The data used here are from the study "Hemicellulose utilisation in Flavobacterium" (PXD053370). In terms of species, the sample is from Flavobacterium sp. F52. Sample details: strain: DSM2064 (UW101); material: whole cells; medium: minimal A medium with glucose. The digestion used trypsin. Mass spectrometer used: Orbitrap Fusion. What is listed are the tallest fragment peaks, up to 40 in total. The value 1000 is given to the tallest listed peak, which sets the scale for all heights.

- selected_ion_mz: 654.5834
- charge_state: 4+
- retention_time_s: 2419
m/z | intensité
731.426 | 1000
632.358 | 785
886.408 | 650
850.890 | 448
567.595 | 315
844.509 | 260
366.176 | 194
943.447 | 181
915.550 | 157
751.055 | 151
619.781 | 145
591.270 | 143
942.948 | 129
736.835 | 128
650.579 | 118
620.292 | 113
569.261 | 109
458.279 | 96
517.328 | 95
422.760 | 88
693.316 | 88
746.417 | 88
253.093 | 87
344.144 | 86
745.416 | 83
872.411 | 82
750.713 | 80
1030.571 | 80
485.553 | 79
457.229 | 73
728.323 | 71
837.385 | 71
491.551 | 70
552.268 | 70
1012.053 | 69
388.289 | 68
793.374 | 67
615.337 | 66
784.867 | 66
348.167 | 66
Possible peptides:
1. HDIPMKDYHTFSLDALVDELKK [0.99]
Mods: none; Formula: C118H183N29O36S; Theoretical neutral mass: 2614.3101 Da; Share of listed intensity explained: 90%; Bond coverage: 14 of 21; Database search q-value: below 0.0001
Fragment ions: 388.289 = y3, 517.328 = y4, 632.358 = y5, 731.426 = y6, 844.509 = y7, 422.760 = y7++, 915.550 = y8, 458.279 = y8++, 1030.571 = y9, 750.713 = y19+++, 253.093 = b2, 366.176 = b3, 837.385 = b7, 569.261 = b9++, 619.781 = b10++, 693.316 = b11++, 736.835 = b12++, 491.551 = b12+++, 793.374 = b13++, 850.890 = b14++, 567.595 = b14+++, 886.408 = b15++, 591.270 = b15+++, 942.948 = b16++, 615.337 = y5-NH3, 348.167 = b3-H2O, 728.323 = b12-NH3++, 784.867 = b13-NH3++, 344.144 = internal VDE, 457.229 = internal LVDE, 751.055 = y19+++ M+1, 943.447 = b16++ M+1